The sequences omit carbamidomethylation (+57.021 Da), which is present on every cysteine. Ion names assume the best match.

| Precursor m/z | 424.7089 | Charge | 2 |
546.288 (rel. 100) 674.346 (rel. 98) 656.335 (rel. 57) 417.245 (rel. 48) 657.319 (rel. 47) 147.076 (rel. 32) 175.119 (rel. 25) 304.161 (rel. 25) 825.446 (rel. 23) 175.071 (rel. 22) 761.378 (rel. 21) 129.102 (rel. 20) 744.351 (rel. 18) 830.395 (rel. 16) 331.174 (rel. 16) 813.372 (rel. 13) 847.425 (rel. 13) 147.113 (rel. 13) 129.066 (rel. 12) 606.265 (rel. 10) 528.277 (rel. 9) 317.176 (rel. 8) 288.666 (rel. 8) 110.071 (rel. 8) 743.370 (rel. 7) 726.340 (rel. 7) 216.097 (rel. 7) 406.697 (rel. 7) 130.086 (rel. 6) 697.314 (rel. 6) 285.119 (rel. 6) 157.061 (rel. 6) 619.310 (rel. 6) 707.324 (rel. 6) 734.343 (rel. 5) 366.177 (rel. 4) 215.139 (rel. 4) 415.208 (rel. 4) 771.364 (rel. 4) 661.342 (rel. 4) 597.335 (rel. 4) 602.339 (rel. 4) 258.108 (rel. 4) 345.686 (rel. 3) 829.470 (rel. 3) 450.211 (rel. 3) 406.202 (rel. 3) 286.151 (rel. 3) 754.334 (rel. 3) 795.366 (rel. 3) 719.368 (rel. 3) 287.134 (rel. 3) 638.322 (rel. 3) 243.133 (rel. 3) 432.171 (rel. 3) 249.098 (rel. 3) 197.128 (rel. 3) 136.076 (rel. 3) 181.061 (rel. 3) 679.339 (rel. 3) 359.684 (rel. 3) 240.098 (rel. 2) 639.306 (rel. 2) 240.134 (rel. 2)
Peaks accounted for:
- 175.12: y1
- 304.16: y2
- 417.25: y3
- 546.29: y4
- 674.35: y5
- 761.38: y6
- 175.07: b2
- 432.17: b4
- 286.15: y2-H2O
- 287.13: y2-NH3
- 528.28: y4-H2O
- 656.34: y5-H2O
- 657.32: y5-NH3
- 743.37: y6-H2O
- 744.35: y6-NH3
- 157.06: b2-H2O
- 285.12: b3-H2O
- 147.08: a2
- 215.14: internal-EL-CO
- 216.10: internal-SQ
- 240.10: internal-QE-H2O
- 243.13: internal-EL
- 258.11: internal-QE
Potential peptides:
* SSQELER, very high, 99%
Formula: C33H57N11O15
Share of listed intensity explained: 67%
Bonds covered: 6 of 6
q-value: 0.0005
Protein: Integrin beta-2 (Itgb2, P11835)
Protein's organism: Mus musculus
Residues whose order the peaks leave open: none

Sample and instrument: The biological material was derived from Mus musculus. Cleaved with trypsin. Instrument of acquisition: Orbitrap Fusion Lumos. Processing: isotope clusters collapsed and converted to charge 1; other peaks left as measured.